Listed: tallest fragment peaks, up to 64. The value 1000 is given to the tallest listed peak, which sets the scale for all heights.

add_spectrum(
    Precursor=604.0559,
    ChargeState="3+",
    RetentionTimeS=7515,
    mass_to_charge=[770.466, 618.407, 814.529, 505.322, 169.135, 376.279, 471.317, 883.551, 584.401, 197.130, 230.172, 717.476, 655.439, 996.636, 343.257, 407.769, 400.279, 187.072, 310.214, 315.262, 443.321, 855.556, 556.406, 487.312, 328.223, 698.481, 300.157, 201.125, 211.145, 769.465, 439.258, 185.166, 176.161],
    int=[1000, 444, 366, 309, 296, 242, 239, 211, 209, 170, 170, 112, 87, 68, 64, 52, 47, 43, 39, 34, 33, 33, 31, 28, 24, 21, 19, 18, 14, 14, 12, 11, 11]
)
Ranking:
- (+229.16)-IGAIADILPVLEK(+229.16) | secure
Elemental formula: C79[13C]8H150N16[15N]2O22
Calculated monoisotopic mass: 1809.1381 Da
Intensity explained: 98%
Bonds covered: 12 of 12
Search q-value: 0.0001
From protein: Chaperonin GroEL (groEL, B8FNT7)
Protein positions: 225-237
Taxon: Desulfitobacterium hafniense
Fragment annotation:
- 376.279: y1
- 505.322: y2
- 618.407: y3
- 717.476: y4
- 814.529: y5
- 407.769: y5^2
- 343.257: b1
- 400.279: b2
- 471.317: b3
- 584.401: b4
- 655.439: b5
- 770.466: b6
- 883.551: b7
- 996.636: b8
- 487.312: y2-18
- 315.262: a1
- 443.321: a3
- 556.406: a4
- 855.556: a7
- 169.135: internal-PV-28
- 187.072: internal-AD
- 197.130: internal-PV
- 211.145: internal-LP
- 300.157: internal-IAD
- 310.214: internal-LPV
- 439.258: internal-DILP
- 230.172: cleaved tag

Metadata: The sample material stems from Desulfitobacterium hafniense DCB-2. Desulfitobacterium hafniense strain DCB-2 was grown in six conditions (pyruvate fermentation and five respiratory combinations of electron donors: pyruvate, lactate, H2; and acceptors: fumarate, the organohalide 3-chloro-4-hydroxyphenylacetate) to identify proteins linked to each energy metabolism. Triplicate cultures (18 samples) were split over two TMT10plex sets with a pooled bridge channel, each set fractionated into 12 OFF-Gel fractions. Conditions of this sample: strain: DCB-2; material: cells; extract: OFF-Gel peptide fraction; fraction: 01. The proteins were cleaved with trypsin. Spectra were acquired by HCD fragmentation; the instrument was Orbitrap Fusion Lumos.